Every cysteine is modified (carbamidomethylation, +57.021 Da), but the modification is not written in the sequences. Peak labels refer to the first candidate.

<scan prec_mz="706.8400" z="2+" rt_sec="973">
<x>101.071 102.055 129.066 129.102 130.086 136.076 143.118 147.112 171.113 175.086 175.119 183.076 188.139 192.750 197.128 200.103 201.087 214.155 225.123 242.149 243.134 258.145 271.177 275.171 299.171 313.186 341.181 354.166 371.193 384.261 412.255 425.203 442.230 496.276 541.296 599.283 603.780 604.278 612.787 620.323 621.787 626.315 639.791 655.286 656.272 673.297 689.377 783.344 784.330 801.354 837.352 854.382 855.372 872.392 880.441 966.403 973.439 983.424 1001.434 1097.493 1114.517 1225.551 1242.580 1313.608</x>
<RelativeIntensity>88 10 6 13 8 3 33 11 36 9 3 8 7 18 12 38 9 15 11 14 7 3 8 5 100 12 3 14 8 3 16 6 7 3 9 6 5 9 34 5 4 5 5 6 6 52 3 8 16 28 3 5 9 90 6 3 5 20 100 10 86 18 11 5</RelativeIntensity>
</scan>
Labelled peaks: 1001.434: b8, 872.392: b7, 101.071: Imm-Q, 983.424: b8-18, 129.102: y1-18, 147.112: y1, 102.055: Imm-E, 130.086: y1-17, 371.193: internal-QLE, 442.230: internal-QLEA, 854.382: b7-18
Candidate: [Acetyl]-QQLEAEMEHKK (confidence 30%); or something else (confidence 70%)
Measured neutral mass: 1411.665 Da

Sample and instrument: The sample originates from Homo sapiens. Conditions of this sample: material: blood plasma; clinical group: obesity; extract: undepleted plasma digest. The protease used was trypsin. Ions fragmented via HCD.